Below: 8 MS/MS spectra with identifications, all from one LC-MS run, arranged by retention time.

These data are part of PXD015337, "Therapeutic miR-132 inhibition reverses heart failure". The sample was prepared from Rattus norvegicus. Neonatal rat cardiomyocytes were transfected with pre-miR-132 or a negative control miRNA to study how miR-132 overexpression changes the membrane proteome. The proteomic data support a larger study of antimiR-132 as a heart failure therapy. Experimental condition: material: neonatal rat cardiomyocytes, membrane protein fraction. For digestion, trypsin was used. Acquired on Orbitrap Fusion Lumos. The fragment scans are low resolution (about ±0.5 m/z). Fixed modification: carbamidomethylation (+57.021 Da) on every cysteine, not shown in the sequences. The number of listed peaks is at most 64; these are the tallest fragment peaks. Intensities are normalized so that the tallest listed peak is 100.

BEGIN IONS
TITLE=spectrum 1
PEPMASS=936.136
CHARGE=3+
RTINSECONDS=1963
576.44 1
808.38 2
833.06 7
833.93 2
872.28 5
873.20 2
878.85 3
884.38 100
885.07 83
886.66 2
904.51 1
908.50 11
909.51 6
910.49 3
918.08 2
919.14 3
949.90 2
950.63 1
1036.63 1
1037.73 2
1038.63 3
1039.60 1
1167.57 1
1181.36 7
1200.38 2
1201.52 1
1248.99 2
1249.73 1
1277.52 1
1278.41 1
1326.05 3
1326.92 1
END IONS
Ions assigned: 908.50 (y10), 1248.99 (y29(2+)), 1326.05 (y31(2+) +PG), 884.38 (y31(3+)), 886.66 (b11), 909.51 (y10 13C)
Plausible peptides:
* GVPGPPGAVGPAGKDGEAGAQGAPGPAGPAGER: high
Formula: C119H188N38O41; Intensity explained: 47%; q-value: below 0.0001; Protein: Collagen alpha-1(I) chain (Col1a1, P02454)

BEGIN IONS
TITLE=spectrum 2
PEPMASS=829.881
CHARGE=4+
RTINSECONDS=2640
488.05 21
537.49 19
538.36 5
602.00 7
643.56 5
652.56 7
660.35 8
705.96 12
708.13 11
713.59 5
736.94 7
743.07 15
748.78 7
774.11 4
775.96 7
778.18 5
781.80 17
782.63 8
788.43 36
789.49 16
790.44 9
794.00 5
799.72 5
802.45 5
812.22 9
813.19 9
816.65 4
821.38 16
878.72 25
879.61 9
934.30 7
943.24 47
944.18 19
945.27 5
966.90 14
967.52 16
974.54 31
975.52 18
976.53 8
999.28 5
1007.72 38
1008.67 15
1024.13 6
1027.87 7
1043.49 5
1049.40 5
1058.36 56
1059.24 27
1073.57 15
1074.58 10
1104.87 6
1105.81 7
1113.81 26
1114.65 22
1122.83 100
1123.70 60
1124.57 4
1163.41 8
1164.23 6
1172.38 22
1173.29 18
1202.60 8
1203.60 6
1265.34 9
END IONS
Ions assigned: 713.59 (y12(2+)), 778.18 (y13(2+) +E), 878.72 (y15(2+) +SN), 943.24 (y16(2+) +E), 1007.72 (y17(2+) +E), 1058.36 (y18(2+) +T), 705.96 (y18(3+)), 1122.83 (y19(2+) +E), 1172.38 (y20(2+) +V), 1265.34 (y21(2+) +W), 660.35 (b5), 788.43 (b6 +Q), 974.54 (b7 +W), 488.05 (b7(2+)), 1073.57 (b8 +V), 537.49 (b8(2+)), 1202.60 (b9 +E), 602.00 (b9(2+)), 652.56 (b10(2+) +T), 1113.81 (y19-H2O(2+)), 781.80 (b12(2+) or y20(3+)), 789.49 (b6 13C), 975.52 (b7 13C), 1074.58 (b8 13C), 1203.60 (b9 13C)
Plausible peptides:
* HVEMYQWVETEESNEYTEDGQVKKETK: high
Formula: C143H214N36O53S; Intensity explained: 58%; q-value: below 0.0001; Protein: Transmembrane protein 43 (Tmem43, Q5XIP9)

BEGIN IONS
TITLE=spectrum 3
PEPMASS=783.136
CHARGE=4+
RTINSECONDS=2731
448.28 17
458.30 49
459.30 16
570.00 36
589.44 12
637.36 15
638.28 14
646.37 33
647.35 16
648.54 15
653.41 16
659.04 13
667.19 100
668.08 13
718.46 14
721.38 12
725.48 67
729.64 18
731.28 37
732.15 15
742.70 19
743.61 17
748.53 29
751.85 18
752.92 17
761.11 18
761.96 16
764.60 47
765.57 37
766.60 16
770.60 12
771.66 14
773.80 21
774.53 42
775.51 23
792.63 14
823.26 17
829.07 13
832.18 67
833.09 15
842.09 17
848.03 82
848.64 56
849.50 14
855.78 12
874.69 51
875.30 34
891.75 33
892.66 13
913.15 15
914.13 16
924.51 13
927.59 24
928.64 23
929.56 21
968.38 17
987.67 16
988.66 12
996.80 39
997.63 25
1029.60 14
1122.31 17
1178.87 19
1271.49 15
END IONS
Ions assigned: 458.30 (y4), 589.44 (y5 +M), 646.37 (y6 +G), 774.53 (y7 +Q), 570.00 (y11(2+)), 748.53 (b19(2+)), 924.51 (b23(2+)), 968.38 (b24(2+) +S), 996.80 (b25(2+) +G), 1122.31 (b28(2+) +PPG), 1178.87 (b29(2+) +L), 1271.49 (b31(2+) +QG), 987.67 (b25-H2O(2+)), 459.30 (y4 13C), 647.35 (y6 13C), 775.51 (y7 13C)
Plausible peptides:
* GGAGPPGPEGGKGPAGPPGPPGTSGPPGLQGMPGER: high
Formula: C134H209N41O44S; Intensity explained: 25%; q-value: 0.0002; Protein: Collagen alpha-1(III) chain (Col3a1, P13941)

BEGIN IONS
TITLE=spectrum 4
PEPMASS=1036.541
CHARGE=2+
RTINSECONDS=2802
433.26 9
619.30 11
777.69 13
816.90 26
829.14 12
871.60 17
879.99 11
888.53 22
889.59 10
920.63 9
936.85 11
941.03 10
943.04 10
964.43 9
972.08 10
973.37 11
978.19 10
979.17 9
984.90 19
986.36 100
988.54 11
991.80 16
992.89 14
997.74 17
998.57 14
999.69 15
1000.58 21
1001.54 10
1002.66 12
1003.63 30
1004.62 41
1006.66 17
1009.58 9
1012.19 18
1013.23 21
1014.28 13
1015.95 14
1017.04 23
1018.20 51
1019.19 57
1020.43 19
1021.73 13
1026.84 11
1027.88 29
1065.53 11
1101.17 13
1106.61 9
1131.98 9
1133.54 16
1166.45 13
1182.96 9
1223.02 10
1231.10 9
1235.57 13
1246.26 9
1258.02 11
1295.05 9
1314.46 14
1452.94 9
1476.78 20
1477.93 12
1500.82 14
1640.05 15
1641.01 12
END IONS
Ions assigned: 433.26 (y4), 619.30 (y6 +GE), 888.53 (y8 +LR), 879.99 (y16(2+)), 1640.05 (b15), 1000.58 (y9-NH3), 1500.82 (y14-NH3), 1027.88 (prec-H2O(2+)), 889.59 (y8 13C), 1001.54 (y9-NH3 13C), 1641.01 (b15 13C)
Plausible peptides:
* SLLLQGSNEIELRGEGNSR: high
Formula: C85H146N28O32; Intensity explained: 15%; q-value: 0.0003; Protein: Collagen alpha-1(I) chain (Col1a1, P02454)

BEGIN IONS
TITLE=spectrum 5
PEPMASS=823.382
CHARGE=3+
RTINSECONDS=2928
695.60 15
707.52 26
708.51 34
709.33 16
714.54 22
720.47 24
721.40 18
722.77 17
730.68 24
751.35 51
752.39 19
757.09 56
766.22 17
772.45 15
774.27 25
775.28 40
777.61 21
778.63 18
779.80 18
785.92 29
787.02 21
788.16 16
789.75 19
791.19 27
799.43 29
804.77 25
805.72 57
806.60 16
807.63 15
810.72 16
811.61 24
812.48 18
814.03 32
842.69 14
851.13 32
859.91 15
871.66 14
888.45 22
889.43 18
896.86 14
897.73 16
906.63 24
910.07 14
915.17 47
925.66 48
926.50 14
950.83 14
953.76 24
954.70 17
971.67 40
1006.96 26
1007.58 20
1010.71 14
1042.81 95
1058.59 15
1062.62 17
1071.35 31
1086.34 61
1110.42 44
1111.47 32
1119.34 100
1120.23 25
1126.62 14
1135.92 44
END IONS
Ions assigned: 751.35 (y7), 888.45 (y8 +H), 1058.59 (y10 +GL), 772.45 (y13(2+) +WWI), 757.09 (y19(3+)), 791.19 (b13(2+)), 910.07 (b15(2+) +HT), 953.76 (b16(2+) +S), 1119.34 (b19(2+) +ESD), 752.39 (y7 13C)
Plausible peptides:
* LSSDQEQHWWIGLHTSESDGR: high
Formula: C106H154N32O37; Intensity explained: 20%; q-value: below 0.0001; Protein: C-type mannose receptor 2 (Mrc2, Q4TU93)

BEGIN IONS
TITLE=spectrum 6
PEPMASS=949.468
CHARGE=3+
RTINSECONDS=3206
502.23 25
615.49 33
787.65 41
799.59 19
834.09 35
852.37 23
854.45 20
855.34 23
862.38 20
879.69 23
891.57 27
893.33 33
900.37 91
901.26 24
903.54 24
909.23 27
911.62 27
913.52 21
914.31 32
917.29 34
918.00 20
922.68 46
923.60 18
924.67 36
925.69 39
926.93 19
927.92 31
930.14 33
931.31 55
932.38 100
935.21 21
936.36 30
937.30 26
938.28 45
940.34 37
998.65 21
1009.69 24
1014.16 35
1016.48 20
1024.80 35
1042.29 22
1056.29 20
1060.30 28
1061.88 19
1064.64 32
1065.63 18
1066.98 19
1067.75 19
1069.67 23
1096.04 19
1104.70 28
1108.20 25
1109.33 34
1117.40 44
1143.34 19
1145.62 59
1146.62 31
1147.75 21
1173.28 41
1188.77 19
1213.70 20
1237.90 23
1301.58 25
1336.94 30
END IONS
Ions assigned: 502.23 (y4), 615.49 (y5 +L), 799.59 (y7 +AI), 998.65 (y9 +AQ), 1213.70 (y11 +SQ), 930.14 (y17(2+)), 1143.34 (y22(2+)), 891.57 (b11), 1024.80 (b22(2+)), 1060.30 (b23(2+) +A), 1173.28 (b25(2+) +IL), 1301.58 (b27(2+) +QQ), 1336.94 (b28(2+) +A)
Plausible peptides:
* FGGGGDAGSKGPMVSAQESQAQAILQQAR: high
Formula: C118H192N38O42S; Intensity explained: 18%; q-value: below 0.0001; Protein: Collagen alpha-1(V) chain (Col5a1, Q9JI03)

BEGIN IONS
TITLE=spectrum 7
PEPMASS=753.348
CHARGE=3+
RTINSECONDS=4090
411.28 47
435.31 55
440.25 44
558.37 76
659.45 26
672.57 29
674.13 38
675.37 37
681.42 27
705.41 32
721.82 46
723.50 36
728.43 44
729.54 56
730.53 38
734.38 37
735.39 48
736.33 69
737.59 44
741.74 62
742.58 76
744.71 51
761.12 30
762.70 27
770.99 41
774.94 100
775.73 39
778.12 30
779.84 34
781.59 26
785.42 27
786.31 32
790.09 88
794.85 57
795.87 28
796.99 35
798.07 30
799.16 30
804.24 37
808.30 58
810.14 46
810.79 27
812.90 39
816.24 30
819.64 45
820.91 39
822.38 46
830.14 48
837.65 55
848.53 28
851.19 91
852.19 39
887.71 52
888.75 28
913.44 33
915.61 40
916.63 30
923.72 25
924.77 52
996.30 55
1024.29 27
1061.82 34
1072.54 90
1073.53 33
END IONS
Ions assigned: 411.28 (y3 +YTK), 558.37 (y4 +F), 737.59 (y12(2+)), 923.72 (y15(2+) +WEG), 728.43 (b6), 785.42 (b7 +G), 913.44 (b8 +Q), 851.19 (b15(2+))
Plausible peptides:
* LVAEWEGQDNDSDQLFYTK: high
Formula: C100H144N24O36; Intensity explained: 14%; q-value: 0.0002; Protein: Procollagen-lysine,2-oxoglutarate 5-dioxygenase 1 (Plod1, Q63321)

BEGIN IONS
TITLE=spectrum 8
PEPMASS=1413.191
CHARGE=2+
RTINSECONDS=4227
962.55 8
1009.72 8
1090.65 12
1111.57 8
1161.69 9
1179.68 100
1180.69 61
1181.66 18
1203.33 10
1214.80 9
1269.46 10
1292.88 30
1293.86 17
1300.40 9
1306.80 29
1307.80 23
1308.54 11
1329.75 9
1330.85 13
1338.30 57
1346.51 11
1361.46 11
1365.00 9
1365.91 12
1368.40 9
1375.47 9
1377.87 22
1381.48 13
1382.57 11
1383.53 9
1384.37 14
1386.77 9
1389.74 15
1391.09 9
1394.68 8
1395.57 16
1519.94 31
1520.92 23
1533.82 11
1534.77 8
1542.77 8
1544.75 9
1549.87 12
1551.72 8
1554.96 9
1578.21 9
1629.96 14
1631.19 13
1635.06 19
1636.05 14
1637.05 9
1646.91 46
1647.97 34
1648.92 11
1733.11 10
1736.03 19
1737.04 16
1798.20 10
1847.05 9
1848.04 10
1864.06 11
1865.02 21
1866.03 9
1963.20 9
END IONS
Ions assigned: 1179.68 (y11), 1292.88 (y12 +L), 1519.94 (y14 +IN), 1635.06 (y15 +D), 1736.03 (y16 +T), 1864.06 (y17 +Q), 1963.20 (y18 +V), 1377.87 (y25(2+)), 962.55 (b9), 1090.65 (b10 +Q), 1306.80 (b12 +TD), 1533.82 (b14 +IN), 1646.91 (b15 +L), 1161.69 (y11-H2O), 1847.05 (y17-NH3), 1629.96 (b15-NH3), 1180.69 (y11 13C), 1293.86 (y12 13C), 1307.80 (b12 13C), 1520.92 (y14 13C), 1534.77 (b14 13C), 1636.05 (y15 13C), 1647.97 (b15 13C), 1737.04 (y16 13C), 1848.04 (y17-NH3 13C)
Plausible peptides:
* AKCELSSSVQTDINLPYLTMDASGPK: high
Formula: C120H197N31O43S2; Intensity explained: 56%; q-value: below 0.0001